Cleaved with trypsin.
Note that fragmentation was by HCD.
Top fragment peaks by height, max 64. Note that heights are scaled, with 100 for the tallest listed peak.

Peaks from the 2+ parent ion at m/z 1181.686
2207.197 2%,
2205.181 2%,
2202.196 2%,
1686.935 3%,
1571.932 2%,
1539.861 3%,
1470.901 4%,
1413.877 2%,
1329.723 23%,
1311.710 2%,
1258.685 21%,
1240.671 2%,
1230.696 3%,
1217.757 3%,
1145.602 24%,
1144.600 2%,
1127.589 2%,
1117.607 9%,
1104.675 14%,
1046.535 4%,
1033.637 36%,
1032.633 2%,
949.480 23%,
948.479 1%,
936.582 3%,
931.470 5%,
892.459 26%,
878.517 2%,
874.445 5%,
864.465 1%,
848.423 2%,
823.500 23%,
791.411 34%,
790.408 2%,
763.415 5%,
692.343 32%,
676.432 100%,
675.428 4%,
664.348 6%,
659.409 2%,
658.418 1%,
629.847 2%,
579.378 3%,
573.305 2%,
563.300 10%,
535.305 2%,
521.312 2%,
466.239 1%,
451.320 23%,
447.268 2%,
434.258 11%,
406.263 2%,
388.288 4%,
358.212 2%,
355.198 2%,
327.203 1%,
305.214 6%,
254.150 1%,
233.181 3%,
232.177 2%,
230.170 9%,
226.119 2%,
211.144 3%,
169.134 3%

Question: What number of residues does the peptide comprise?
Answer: 16 residues long.

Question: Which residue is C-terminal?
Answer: Lysine [K].

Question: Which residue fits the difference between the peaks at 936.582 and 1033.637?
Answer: Delta = 97.055; match: proline (P) (residue mass 97.053).

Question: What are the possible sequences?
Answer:
1. (+304.21)-EEEVTGPVIAPLFPQK(+304.21) - near certain, 99%

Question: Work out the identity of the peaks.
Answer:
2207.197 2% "?",
2205.181 2% "?",
2202.196 2% "?",
1686.935 3% "b13",
1571.932 2% "?",
1539.861 3% "b12",
1470.901 4% "y11",
1413.877 2% "y10",
1329.723 23% "b10",
1311.710 2% "b10-H2O",
1258.685 21% "b9",
1240.671 2% "b9-H2O",
1230.696 3% "a9",
1217.757 3% "y8",
1145.602 24% "b8",
1144.600 2% "?",
1127.589 2% "b8-H2O",
1117.607 9% "a8",
1104.675 14% "y7",
1046.535 4% "b7",
1033.637 36% "y6",
1032.633 2% "?",
949.480 23% "b6",
948.479 1% "?",
936.582 3% "y5",
931.470 5% "b6-H2O",
892.459 26% "b5",
878.517 2% "?",
874.445 5% "b5-H2O",
864.465 1% "a5",
848.423 2% "?",
823.500 23% "y4",
791.411 34% "b4",
790.408 2% "?",
763.415 5% "a4",
692.343 32% "b3",
676.432 100% "y3",
675.428 4% "?",
664.348 6% "a3",
659.409 2% "y3-NH3",
658.418 1% "y3-H2O",
629.847 2% "?",
579.378 3% "y2",
573.305 2% "?",
563.300 10% "b2",
535.305 2% "a2",
521.312 2% "?",
466.239 1% "?",
451.320 23% "y1",
447.268 2% "?",
434.258 11% "b1",
406.263 2% "a1",
388.288 4% "?",
358.212 2% "int. PLF",
355.198 2% "int. VTGP",
327.203 1% "?",
305.214 6% "tag ion",
254.150 1% "int. GPV",
233.181 3% "?",
232.177 2% "?",
230.170 9% "?",
226.119 2% "int. PQ",
211.144 3% "int. PL",
169.134 3% "?"